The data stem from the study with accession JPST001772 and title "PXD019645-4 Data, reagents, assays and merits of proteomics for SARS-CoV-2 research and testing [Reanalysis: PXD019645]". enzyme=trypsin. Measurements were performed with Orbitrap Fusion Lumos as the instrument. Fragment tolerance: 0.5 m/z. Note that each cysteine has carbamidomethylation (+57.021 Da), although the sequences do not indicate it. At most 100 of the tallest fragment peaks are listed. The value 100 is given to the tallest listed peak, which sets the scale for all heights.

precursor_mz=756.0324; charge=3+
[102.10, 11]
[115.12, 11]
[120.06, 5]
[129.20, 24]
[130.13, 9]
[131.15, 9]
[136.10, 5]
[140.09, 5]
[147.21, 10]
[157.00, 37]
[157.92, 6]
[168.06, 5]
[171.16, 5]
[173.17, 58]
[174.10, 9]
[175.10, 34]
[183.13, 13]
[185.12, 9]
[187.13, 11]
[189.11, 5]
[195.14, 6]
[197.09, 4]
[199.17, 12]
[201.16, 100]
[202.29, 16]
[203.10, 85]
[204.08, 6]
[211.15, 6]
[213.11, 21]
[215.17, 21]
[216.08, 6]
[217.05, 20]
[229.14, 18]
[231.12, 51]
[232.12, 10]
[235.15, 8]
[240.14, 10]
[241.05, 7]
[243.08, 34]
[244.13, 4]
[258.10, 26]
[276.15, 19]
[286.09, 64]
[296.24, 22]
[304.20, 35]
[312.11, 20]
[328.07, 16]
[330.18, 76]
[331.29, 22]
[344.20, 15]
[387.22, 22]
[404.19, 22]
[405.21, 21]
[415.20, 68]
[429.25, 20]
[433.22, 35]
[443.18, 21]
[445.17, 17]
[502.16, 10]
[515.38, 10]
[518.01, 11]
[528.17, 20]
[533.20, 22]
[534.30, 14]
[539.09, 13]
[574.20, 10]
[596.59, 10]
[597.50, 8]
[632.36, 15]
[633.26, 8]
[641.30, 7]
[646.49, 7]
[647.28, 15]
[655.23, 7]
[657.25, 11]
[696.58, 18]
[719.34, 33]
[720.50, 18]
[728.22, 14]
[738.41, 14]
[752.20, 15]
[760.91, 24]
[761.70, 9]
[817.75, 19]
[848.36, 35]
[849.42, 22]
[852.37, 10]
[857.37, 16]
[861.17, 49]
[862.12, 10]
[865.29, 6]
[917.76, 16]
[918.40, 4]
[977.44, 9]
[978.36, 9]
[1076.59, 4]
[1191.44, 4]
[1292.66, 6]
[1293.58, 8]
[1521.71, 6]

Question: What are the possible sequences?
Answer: SDTEISLEVTDVEESVEKEK
Assignment confidence: 99%

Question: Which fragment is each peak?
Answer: b2 at 203.10, b3-H2O at 286.09, y15++ at 861.17, b3 at 304.20, y7 at 848.36, b4 at 433.22, a2 at 175.10, y6 at 719.34, y2-H2O at 258.10, y13++ at 760.91, y4 at 533.20, y7 13C at 849.42, y3 at 404.19, y3-NH3 at 387.22, b5-H2O at 528.17, y2 at 276.15, b15++ or y14++ at 817.75, y12++ at 696.58, y6 13C at 720.50, b8-H2O at 857.37, y16++ at 917.76, y11++ at 647.28, y5 at 632.36, b7-H2O at 728.22, y10++ at 596.59, y1 at 147.21, y8 at 977.44, y17+++ at 655.23, y11 at 1292.66, y9 at 1076.59, y10 at 1191.44

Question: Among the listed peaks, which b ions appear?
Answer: b2, b3 and b4.

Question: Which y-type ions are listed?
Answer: y1, y2, y3, y4, y5, y6, y7, y8, y9, y10, y11, y12, y13, y15, y16 and y17.